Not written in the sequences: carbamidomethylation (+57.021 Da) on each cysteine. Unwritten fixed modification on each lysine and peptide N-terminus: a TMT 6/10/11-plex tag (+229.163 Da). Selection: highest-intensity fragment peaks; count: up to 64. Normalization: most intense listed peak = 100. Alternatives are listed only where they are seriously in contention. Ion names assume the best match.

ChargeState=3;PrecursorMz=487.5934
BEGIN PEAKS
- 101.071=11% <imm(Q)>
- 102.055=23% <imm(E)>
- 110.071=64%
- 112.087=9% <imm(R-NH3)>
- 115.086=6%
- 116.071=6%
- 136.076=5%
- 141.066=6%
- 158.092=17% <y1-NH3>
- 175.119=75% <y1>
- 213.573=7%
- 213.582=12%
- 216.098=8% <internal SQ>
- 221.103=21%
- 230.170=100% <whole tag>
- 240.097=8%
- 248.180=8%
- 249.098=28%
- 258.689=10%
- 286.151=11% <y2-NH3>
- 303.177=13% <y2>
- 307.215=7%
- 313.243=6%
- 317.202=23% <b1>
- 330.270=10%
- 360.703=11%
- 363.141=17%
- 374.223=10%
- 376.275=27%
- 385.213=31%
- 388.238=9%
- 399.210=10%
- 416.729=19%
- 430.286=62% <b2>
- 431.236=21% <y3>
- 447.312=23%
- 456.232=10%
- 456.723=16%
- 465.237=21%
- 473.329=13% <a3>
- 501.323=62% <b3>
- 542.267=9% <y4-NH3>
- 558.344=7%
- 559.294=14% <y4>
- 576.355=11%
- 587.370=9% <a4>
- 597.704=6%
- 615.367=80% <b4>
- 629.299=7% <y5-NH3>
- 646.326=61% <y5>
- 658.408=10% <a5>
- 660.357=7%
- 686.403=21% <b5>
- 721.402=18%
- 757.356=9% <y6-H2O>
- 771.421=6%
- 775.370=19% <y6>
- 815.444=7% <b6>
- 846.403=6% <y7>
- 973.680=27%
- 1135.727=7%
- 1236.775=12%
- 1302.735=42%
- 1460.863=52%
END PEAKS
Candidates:
1. SLANAESQQQR | almost certain, 99%
Formula: C56[13C]4H102N19[15N]O22
Monoisotopic mass: 1459.7582 Da
Mass error: +0.1 ppm
Intensity explained: 54%
Bond coverage: 10 of 10
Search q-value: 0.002

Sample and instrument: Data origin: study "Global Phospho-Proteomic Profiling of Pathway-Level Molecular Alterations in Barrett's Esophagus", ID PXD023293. Organism: Homo sapiens. Enzyme used for proteolysis: trypsin. Source instrument: Q Exactive HF-X. Multiply charged fragments may be listed at their singly charged m/z, since the data were charge-deconvoluted.